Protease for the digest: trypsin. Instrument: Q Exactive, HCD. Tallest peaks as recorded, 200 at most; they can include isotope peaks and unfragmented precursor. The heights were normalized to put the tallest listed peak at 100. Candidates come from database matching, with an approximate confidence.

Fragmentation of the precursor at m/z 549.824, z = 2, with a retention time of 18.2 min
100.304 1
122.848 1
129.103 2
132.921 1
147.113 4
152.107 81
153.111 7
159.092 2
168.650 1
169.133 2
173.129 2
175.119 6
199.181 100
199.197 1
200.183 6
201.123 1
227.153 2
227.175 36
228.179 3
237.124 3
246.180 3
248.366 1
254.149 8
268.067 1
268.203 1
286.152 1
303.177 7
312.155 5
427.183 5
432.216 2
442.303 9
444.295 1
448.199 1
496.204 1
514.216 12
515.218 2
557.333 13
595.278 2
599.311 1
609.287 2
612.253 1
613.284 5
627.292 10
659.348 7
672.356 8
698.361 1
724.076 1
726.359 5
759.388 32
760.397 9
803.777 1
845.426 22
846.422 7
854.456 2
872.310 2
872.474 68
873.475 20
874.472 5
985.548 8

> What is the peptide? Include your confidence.
1) IILSDDK[Crotonyl]VK (99%)

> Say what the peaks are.
147.11: y1
246.18: y2
442.30: y3
557.33: y4
672.36: y5
759.39: y6
872.47: y7
985.55: y8
227.18: b2
129.10: y1-H2O
854.46: y7-H2O
199.18: a2
173.13: internal-LS-CO
201.12: internal-LS
312.16: internal-DK[Crotonyl]
427.18: internal-DDK[Crotonyl]
514.22: internal-SDDK[Crotonyl]
200.18: a2 13C
228.18: b2 13C
515.22: internal-SDDK[Crotonyl] 13C
760.40: y6 13C
873.48: y7 13C
874.47: y7 13C2